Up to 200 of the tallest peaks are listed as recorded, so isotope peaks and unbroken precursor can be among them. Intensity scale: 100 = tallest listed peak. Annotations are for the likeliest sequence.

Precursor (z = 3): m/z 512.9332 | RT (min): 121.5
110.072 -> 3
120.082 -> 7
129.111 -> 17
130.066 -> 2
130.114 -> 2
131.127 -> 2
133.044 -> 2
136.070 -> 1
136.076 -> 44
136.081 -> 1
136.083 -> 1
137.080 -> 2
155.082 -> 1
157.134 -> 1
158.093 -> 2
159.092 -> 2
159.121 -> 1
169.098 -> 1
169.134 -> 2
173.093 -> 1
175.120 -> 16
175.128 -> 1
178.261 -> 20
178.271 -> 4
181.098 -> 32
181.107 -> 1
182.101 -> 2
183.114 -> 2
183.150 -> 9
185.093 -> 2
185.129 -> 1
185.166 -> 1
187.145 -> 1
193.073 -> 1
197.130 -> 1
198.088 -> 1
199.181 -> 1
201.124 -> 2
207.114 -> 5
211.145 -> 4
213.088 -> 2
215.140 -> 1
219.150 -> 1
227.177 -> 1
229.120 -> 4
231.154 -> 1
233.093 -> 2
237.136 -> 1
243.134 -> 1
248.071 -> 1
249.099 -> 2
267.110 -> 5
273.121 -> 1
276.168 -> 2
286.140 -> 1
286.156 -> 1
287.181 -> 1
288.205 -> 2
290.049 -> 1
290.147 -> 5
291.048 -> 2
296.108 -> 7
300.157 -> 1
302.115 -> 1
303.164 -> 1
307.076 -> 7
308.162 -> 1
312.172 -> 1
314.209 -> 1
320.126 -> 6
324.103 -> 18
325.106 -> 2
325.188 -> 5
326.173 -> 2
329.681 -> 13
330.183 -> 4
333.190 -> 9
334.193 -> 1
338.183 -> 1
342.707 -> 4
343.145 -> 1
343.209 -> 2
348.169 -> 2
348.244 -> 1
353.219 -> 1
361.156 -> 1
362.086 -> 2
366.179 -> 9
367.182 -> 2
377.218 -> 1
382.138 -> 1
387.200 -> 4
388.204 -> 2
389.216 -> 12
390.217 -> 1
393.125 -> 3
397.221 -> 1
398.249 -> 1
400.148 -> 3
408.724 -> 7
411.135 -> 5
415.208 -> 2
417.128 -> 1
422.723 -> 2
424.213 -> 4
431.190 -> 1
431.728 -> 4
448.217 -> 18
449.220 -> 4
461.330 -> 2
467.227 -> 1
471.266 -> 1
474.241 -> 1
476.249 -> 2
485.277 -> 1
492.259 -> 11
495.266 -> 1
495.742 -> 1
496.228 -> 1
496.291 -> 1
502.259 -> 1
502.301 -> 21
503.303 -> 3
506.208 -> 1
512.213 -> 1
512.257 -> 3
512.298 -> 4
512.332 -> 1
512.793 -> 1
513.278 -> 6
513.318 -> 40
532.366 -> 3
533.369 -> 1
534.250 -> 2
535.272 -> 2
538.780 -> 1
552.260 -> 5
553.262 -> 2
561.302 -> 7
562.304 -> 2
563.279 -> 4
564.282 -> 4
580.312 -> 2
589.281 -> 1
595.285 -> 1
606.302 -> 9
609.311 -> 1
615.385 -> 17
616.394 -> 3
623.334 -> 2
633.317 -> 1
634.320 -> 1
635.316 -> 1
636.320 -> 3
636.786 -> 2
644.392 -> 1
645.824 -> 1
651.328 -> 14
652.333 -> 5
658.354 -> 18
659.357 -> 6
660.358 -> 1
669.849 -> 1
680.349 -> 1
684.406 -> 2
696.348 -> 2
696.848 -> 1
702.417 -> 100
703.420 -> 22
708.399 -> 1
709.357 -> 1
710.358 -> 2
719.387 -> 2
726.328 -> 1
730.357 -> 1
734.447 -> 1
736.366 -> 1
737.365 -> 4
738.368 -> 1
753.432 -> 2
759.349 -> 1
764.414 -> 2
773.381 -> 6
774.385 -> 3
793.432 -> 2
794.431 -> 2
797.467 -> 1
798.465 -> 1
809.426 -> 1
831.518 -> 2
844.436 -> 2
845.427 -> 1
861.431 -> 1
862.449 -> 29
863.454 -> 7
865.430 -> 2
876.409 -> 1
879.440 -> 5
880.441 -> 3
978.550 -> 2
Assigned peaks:
y4	448.217
y6	658.354
y1	175.120
b5	651.328
y6(2+)	329.681
b3	366.179
y3	333.190
y5	561.302
y7	773.381
y6 iso1	659.357
b4	552.260
b7	879.440
b5 iso1	652.333
b2	267.110
y4 iso1	449.220
y6(2+) iso1	330.183
imm(H)	110.072
b7 iso1	880.441
y7 iso1	774.385
imm(W)	159.092
b6	764.414
b4 iso1	553.262
a5	623.334
b3-18	348.169
b2-18	249.099
y5 iso1	562.304
b4-18	534.250
int IDP	326.173
b3 iso1	367.182
y2	276.168
y1-17	158.093
b5-18	633.317
y3 iso1	334.193
b7-18	861.431
a3	338.183
y4-17	431.190
b5-18 iso1	634.320
y6 iso2	660.358
int IDG	286.140
Peptide call: EHVWVIDPIDGTR (near certain)
Monoisotopic mass: 1535.7732 Da | Error: +2.9 ppm | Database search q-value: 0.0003 | Protein's organism: Rhizobium etli | Stretches of unproven order: E1-H2

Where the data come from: Species: Rhizobium etli CFN 42. Sample details: strain: CFN42; material: bacteroids from root nodules; setting: symbiosis with Phaseolus vulgaris; time: 18 days post-inoculation. Protein digestion was performed with trypsin. Fragment spectra were generated by HCD and measured on LTQ.